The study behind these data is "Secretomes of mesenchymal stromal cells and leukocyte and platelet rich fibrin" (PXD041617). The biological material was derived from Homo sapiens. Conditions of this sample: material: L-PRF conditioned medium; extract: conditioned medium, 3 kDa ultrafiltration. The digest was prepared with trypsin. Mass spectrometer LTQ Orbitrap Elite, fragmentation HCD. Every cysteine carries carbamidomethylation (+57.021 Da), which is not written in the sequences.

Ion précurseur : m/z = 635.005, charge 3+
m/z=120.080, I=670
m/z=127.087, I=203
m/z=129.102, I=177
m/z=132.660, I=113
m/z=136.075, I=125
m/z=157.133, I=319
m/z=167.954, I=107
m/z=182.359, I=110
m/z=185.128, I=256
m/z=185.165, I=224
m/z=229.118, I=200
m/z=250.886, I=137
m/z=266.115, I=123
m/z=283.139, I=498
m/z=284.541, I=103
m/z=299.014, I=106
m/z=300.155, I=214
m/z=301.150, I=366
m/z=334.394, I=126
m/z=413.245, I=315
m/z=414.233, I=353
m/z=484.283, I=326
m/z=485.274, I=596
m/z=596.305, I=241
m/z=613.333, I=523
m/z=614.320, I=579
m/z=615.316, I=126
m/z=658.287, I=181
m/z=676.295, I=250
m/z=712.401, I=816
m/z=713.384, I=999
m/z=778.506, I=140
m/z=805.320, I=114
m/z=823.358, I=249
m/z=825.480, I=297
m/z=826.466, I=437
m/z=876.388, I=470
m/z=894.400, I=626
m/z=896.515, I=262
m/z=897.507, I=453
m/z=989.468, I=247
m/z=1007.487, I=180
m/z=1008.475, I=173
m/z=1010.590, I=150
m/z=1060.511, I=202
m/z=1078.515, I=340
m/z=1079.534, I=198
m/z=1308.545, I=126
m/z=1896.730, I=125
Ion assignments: no assignments
Putative peptide: unknown
Observed mass: 1901.993 Da